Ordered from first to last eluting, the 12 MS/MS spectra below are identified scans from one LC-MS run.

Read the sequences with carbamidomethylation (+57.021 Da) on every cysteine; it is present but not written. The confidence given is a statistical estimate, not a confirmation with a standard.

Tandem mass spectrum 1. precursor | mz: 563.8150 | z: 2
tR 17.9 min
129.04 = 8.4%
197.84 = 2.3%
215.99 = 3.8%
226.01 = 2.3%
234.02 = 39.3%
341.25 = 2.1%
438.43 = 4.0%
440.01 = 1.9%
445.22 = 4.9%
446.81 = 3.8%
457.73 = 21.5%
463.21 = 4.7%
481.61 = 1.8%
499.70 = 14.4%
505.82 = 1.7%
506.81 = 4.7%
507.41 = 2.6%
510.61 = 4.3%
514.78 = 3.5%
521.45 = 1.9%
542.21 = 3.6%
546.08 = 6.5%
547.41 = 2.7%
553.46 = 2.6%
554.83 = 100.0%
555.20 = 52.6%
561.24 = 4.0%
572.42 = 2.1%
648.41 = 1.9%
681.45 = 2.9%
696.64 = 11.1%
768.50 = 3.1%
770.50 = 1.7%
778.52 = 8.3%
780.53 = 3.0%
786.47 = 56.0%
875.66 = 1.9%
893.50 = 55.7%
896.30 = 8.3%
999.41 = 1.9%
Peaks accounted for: y2 = 234.02, y5 = 561.24, y7 = 786.47, y8(2+) = 457.73, b3 = 341.25, b4 = 438.43, b7 = 778.52, b8 = 893.50, y1-H2O = 129.04, y7-H2O = 768.50, prec-H2O(2+) = 554.83
Assignment: VLKPKPDDSK
Certainty: confident
Other candidates: none
Formula: C50H87N13O16; Calculated monoisotopic mass: 1125.6394 Da; Cleavages seen: 6 of 9; Species: Desulfonema magnum; Measured neutral mass: 1125.615 Da

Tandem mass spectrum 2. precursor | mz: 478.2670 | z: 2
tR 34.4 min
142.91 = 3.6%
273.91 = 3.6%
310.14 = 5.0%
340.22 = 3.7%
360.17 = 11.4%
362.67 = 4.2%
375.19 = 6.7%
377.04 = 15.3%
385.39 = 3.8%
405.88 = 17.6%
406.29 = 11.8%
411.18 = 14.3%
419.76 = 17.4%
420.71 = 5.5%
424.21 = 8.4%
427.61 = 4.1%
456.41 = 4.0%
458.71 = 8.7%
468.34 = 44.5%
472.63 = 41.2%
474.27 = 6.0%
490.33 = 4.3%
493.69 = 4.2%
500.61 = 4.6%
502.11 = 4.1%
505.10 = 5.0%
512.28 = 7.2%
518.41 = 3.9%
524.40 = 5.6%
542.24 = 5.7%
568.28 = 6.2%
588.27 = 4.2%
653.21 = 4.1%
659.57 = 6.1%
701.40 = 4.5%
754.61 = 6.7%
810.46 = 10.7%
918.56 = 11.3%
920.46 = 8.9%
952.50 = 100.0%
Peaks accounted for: y3 = 375.19, y4 = 474.27, y5 = 588.27, b9(2+) = 419.76, y4-H2O = 456.41, a5 = 340.22, a9 = 810.46
Assignment: GPAAANVTRV
Certainty: probable
Other candidates: none
Formula: C40H70N14O13; Calculated monoisotopic mass: 954.5247 Da; Cleavages seen: 4 of 9; Species: Desulfonema magnum; Measured neutral mass: 954.519 Da

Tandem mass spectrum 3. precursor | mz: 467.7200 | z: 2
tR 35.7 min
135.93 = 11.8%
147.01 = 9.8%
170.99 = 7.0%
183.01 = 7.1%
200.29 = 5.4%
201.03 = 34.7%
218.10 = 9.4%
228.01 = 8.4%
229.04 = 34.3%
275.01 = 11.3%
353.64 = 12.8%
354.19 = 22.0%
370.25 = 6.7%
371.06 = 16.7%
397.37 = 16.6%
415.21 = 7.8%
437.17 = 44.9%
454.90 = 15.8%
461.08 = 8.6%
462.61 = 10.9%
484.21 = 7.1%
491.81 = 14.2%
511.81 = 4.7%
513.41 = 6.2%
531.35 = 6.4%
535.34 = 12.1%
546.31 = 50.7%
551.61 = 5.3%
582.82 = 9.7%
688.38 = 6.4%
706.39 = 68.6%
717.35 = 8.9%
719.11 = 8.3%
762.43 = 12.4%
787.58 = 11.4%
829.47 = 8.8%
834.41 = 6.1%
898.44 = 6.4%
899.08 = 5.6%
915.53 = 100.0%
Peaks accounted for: y1 = 147.01, y2 = 218.10, y5 = 546.31, y6 = 706.39, y6(2+) = 353.64, b2 = 229.04, b6 = 717.35, y2-H2O = 200.29, y4-NH3 = 415.21, y6-H2O = 688.38, b3-H2O = 371.06, a2 = 201.03
Assignment: DLCNDVAK
Certainty: probable
Other candidates: none
Formula: C37H63N11O15S; Calculated monoisotopic mass: 933.4226 Da; Cleavages seen: 4 of 7; Species: Desulfonema magnum; Measured neutral mass: 933.425 Da

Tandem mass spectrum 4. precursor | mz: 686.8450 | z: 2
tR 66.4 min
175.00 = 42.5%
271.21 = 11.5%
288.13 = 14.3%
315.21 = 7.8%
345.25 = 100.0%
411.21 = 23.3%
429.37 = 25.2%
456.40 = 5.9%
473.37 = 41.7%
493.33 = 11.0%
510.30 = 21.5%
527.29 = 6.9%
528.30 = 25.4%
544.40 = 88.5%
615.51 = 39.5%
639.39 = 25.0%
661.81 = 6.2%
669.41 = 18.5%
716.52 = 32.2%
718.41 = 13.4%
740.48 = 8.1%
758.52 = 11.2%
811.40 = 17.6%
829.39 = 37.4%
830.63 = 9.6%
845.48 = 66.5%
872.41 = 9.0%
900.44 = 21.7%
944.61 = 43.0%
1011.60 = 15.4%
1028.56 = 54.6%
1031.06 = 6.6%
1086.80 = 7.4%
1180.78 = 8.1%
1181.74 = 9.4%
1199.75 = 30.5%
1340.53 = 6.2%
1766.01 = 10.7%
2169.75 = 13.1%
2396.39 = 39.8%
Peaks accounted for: y1 = 175.00, y2 = 288.13, y3 = 345.25, y4 = 473.37, y5 = 544.40, y6 = 615.51, y7 = 716.52, y8 = 845.48, y9 = 944.61, b5 = 429.37, b6 = 528.30, b8 = 758.52, b9 = 829.39, b10 = 900.44, b11 = 1028.56, y2-NH3 = 271.21, y4-NH3 = 456.40, y5-NH3 = 527.29, b5-H2O = 411.21, b6-H2O = 510.30, b7-H2O = 639.39, b8-H2O = 740.48, b9-H2O = 811.40, b11-NH3 = 1011.60, b13-H2O = 1180.78, b13-NH3 = 1181.74, a10 = 872.41
Assignment: AATNAVETAAQGLR
Certainty: confident
Other candidates: none
Formula: C56H97N19O21; Calculated monoisotopic mass: 1371.7106 Da; Cleavages seen: 9 of 13; Species: Desulfonema magnum; Measured neutral mass: 1371.675 Da

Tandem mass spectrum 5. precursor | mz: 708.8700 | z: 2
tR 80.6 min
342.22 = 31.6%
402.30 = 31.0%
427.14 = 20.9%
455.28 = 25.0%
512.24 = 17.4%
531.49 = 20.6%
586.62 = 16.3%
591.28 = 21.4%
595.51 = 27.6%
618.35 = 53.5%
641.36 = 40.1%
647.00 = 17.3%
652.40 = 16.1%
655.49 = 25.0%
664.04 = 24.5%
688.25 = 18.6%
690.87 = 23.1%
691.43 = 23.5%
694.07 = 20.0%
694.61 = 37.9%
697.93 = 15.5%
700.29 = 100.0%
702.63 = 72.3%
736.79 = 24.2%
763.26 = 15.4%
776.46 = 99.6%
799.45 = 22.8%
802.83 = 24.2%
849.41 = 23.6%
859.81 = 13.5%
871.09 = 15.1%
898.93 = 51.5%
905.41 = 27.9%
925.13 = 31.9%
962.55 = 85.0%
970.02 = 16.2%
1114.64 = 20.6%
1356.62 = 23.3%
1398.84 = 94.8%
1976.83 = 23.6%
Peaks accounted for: y3 = 402.30, y4 = 531.49, y5 = 618.35, y7 = 776.46, y8 = 905.41, y9 = 962.55, y12(2+) = 652.40, b3 = 342.22, b4 = 455.28, b5 = 512.24, b6 = 641.36, b8 = 799.45, b11 = 1114.64, prec-H2O(2+) = 700.29
Assignment: LLDIGEGTSEVQR
Certainty: confident
Other candidates: none
Formula: C59H101N17O23; Calculated monoisotopic mass: 1415.7256 Da; Cleavages seen: 9 of 12; Species: Desulfonema magnum; Measured neutral mass: 1415.725 Da

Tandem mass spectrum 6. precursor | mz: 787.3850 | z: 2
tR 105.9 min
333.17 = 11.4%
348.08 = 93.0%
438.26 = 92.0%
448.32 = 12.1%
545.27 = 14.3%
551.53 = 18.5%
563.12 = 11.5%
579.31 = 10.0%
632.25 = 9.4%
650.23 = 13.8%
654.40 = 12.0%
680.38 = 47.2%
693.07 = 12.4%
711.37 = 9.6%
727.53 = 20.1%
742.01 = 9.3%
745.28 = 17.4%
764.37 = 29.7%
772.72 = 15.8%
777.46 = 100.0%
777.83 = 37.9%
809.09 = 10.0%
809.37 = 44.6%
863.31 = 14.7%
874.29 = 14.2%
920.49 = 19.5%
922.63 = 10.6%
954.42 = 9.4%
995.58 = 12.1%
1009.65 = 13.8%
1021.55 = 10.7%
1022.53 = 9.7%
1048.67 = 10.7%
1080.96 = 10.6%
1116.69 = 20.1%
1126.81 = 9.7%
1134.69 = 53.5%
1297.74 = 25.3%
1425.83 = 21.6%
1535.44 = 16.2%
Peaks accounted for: y3 = 333.17, y4 = 448.32, y5 = 579.31, y6 = 650.23, y8 = 863.31, y9 = 920.49, y11 = 1048.67, y14(2+) = 680.38, b7 = 654.40, b8 = 711.37, b11 = 995.58, b12 = 1126.81, y6-H2O = 632.25
Assignment: DVVVLGAGNVAMDSAR
Certainty: confident
Other candidates: none
Formula: C65H112N20O23S; Calculated monoisotopic mass: 1572.7930 Da; Cleavages seen: 8 of 15; Species: Desulfonema magnum; Measured neutral mass: 1572.755 Da

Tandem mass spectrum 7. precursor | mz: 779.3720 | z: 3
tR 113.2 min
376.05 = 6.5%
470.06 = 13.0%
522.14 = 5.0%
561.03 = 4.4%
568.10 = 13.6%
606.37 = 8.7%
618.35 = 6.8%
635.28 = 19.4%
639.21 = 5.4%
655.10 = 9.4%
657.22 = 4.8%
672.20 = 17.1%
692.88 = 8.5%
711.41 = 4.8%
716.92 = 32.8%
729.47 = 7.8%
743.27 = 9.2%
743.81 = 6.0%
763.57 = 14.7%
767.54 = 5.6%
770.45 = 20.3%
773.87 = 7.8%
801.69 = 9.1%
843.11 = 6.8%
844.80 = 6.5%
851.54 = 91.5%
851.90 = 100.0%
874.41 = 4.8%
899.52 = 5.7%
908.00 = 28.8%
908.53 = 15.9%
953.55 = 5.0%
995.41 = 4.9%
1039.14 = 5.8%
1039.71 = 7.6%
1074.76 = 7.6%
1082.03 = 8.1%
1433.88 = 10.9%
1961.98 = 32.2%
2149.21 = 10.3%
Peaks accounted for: y12(2+) = 729.47, y14(2+) = 851.90, y14(3+) = 568.10, y15(2+) = 908.00, y16 = 1961.98, y16(3+) = 655.10, y17(2+) = 1039.14, y18(2+) = 1074.76, y18(3+) = 716.92, b5 = 522.14, b6 = 635.28, y6-NH3 = 770.45, y11(2+) or y5-H2O = 672.20
Assignment: GMADFIPFDQIDKAPEEKER
Certainty: probable
Other candidates: none
Formula: C103H158N26O34S; Calculated monoisotopic mass: 2335.1154 Da; Cleavages seen: 6 of 19; Species: Desulfonema magnum; Measured neutral mass: 2335.094 Da

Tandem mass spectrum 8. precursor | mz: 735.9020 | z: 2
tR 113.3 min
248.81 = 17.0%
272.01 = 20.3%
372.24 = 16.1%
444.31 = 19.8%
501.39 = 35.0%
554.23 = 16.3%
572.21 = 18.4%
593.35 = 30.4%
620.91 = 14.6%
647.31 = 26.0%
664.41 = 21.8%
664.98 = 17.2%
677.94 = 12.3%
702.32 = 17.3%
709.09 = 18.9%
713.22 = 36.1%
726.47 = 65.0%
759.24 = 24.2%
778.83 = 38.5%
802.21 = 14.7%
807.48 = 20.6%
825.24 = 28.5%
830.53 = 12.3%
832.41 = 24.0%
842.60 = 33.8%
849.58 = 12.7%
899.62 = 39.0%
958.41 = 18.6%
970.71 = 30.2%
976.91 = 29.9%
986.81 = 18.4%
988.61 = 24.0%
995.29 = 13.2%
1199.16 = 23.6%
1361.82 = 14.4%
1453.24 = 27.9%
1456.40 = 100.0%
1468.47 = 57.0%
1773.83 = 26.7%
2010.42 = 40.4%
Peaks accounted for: y4 = 444.31, y5 = 501.39, y8 = 842.60, y9 = 899.62, b5 = 572.21, b9 = 970.71, b5-H2O = 554.23, prec-H2O(2+) = 726.47
Assignment: NSEQIGEIVGAVVR
Certainty: probable
Other candidates: none
Formula: C62H107N19O22; Calculated monoisotopic mass: 1469.7838 Da; Cleavages seen: 4 of 13; Species: Desulfonema magnum; Measured neutral mass: 1469.789 Da

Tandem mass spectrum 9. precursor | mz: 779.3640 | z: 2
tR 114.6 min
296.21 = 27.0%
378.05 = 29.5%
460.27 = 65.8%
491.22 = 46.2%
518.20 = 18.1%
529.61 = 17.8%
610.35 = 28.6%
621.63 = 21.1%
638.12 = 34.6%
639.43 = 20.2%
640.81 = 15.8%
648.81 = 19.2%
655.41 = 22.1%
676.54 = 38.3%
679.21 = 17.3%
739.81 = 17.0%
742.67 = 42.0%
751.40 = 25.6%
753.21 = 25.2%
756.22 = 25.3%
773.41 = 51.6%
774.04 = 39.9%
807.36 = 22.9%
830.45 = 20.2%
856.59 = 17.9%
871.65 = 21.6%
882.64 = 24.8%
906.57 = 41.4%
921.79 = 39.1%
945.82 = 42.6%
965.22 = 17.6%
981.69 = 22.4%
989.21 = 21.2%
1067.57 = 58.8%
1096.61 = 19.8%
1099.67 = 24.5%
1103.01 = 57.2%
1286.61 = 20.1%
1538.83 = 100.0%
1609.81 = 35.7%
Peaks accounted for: y4 = 460.27, y6 = 676.54, y7 = 807.36, y9 = 1067.57, b3 = 378.05, b4 = 491.22, b5 = 638.12, b6 = 751.40, b11(2+) = 648.81, a5 = 610.35
Assignment: (-17.03)-QEHLFLMTDPTDK
Certainty: confident
Other candidates: none
Formula: C69H104N16O23S; Calculated monoisotopic mass: 1556.7181 Da; Cleavages seen: 7 of 12; Species: Desulfonema magnum; Measured neutral mass: 1556.713 Da

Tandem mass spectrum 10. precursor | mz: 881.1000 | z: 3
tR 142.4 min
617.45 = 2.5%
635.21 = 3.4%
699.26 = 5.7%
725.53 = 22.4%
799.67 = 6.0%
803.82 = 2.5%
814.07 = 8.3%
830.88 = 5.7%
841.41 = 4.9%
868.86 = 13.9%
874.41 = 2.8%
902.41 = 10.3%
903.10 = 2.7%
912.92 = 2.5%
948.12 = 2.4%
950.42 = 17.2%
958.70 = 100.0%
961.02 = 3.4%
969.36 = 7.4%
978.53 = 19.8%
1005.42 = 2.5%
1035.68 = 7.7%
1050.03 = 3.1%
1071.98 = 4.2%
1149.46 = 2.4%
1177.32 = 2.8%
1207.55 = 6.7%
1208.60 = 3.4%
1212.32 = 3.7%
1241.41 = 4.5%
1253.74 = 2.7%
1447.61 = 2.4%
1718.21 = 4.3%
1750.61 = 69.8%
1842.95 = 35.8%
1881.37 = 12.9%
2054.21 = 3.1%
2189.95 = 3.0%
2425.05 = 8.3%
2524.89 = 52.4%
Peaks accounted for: y7 = 725.53, y13(2+) = 699.26, y17 = 1842.95, y18(2+) = 978.53, y22(2+) = 1207.55, b7 = 799.67, b16(2+) = 902.41, b17(2+) = 958.70, b19(2+) = 1071.98, b22(2+) = 1212.32, b23-H2O(2+) = 1253.74
Assignment: DIESQLLSTEESEGRELPKPIATV
Certainty: probable
Other candidates: none
Formula: C113H189N29O43; Calculated monoisotopic mass: 2640.3494 Da; Cleavages seen: 8 of 23; Species: Desulfonema magnum; Measured neutral mass: 2640.278 Da

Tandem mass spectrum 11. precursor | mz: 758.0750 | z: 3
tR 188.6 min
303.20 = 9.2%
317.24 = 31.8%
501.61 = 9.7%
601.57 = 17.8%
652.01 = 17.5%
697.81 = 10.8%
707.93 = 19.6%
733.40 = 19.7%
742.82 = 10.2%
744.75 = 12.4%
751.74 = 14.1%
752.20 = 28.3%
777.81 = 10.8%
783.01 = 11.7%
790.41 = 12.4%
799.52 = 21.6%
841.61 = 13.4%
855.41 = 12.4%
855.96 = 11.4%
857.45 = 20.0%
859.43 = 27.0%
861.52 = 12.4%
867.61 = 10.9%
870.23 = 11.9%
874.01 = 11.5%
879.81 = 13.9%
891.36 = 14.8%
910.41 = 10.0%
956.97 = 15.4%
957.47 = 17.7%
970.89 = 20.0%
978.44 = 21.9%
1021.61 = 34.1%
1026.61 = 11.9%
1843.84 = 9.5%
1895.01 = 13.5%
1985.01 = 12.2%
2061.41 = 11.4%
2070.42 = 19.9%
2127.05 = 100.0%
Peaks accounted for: y3 = 317.24, y12(2+) = 601.57, y13(2+) = 652.01, y17(2+) = 857.45, y20 = 2070.42, b7 or y7-NH3 = 744.75
Assignment: AMLEDIAILTGGQVVSEDLGIK
Certainty: probable
Other candidates: none
Formula: C99H170N24O34S; Calculated monoisotopic mass: 2271.2032 Da; Cleavages seen: 5 of 21; Species: Desulfonema magnum; Measured neutral mass: 2271.203 Da

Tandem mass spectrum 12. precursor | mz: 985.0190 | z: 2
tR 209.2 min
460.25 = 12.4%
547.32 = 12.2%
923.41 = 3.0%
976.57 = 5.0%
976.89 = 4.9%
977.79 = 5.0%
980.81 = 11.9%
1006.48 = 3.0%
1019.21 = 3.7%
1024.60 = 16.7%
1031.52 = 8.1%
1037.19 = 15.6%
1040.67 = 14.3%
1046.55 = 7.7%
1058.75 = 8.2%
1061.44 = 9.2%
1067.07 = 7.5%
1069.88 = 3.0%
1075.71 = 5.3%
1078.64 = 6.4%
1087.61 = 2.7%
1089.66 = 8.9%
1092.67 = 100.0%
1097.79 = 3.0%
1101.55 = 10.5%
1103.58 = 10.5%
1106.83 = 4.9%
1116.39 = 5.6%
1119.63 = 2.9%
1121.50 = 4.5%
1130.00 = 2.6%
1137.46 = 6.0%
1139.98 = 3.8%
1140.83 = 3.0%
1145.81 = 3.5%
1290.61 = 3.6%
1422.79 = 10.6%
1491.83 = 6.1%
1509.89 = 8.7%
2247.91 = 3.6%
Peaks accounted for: y4 = 460.25, y5 = 547.32, y10 = 1092.67, b9 = 1024.60, b13 = 1422.79, b14 = 1509.89, y10-NH3 = 1075.71, b9-H2O = 1006.48, b10-H2O = 1121.50, b14-H2O = 1491.83
Assignment: LTDVFMAVFDAIVSPESK
Certainty: probable
Other candidates: none
Formula: C90H141N19O28S; Calculated monoisotopic mass: 1967.9914 Da; Cleavages seen: 4 of 17; Species: Desulfonema magnum; Measured neutral mass: 1968.023 Da

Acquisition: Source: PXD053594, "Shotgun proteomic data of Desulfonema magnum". Species of origin: Desulfonema magnum str. Montpellier. Sample details: material: cells; medium: succinate; extract: whole-cell lysate, in-solution tryptic digest (shotgun). Protease: trypsin. Run on Bruker Daltonics amaZon series. Fragment masses are of low resolution, good to about 0.5 m/z.